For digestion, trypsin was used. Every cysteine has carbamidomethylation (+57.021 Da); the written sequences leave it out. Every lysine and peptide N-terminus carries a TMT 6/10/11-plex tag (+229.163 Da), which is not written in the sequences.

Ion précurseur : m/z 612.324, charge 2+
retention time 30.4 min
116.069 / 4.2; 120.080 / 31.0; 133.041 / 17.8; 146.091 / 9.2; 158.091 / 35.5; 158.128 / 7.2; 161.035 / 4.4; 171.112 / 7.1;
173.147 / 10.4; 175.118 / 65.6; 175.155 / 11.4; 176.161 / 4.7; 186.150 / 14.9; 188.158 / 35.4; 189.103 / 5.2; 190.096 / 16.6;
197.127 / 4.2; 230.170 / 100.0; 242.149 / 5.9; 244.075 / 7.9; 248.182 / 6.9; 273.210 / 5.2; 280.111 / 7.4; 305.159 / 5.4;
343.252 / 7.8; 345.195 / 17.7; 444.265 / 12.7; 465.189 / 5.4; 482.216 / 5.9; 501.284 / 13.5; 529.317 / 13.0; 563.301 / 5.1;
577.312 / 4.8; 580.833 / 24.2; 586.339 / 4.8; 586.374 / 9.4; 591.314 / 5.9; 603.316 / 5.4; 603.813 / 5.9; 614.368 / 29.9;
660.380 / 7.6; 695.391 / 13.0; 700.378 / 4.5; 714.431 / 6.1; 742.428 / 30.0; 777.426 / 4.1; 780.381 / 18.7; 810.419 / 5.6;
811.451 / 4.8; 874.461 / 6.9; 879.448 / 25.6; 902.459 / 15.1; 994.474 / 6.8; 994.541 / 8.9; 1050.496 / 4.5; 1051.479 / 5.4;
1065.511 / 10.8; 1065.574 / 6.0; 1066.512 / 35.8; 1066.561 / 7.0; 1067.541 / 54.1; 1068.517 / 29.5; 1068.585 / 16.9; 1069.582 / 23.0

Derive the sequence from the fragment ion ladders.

Precursor (2+) at m/z 612.324: neutral mass 1222.633 Da.

y fragments, read from the C-terminus, starting with one water and one proton (19.018):
y1 175.118: +156.100 = R
y3 482.216: +307.098 = a mass that would fit C(+57.02) + F
y ion 780.381: +298.165 = residues not identified by this step
y ion 879.448: +99.067 = V
Delta mass, final y ion to intact peptide (MH+): 344.19 = D with the terminal +229.16

b series, read from the N-terminus, beginning at a proton (1.007):
b1 345.195: +344.188 = D with the terminal +229.16
b2 444.265: +99.070 = V
b3 501.284: +57.019 = G
b4 614.368: +113.084 = L/I
b5 742.428: +128.060 = Q
b6 902.459: +160.031 = C(+57.02)
Last b ion to MH+ minus water: 303.17 = a mass that would fit F + R

Across the two ladders, b 902.459 to the complement of y 175.118: 147.07 = F

Match = DVGLQCFR, mass (calc.) = 1222.633 Da. Caveat: nothing in these steps tells L from I.

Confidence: 99%
Fragment ions:
| m/z | ion |
|---|---|
| 120.080 | F immonium |
| 133.041 | C(cam) immonium |
| 158.091 | y(1)-NH3 |
| 175.118 | y(1) |
| 230.170 | tag ion |
| 305.159 | y(2)-NH3 |
| 345.195 | b(1) |
| 444.265 | b(2) |
| 465.189 | y(3)-NH3 |
| 482.216 | y(3) |
| 501.284 | b(3) |
| 586.374 | a(4) |
| 603.316 | prec-H2O²⁺ |
| 603.813 | prec-NH3²⁺ |
| 614.368 | b(4) |
| 714.431 | a(5) |
| 742.428 | b(5) |
| 780.381 | y(6) |
| 874.461 | a(6) |
| 879.448 | y(7) |
| 902.459 | b(6) |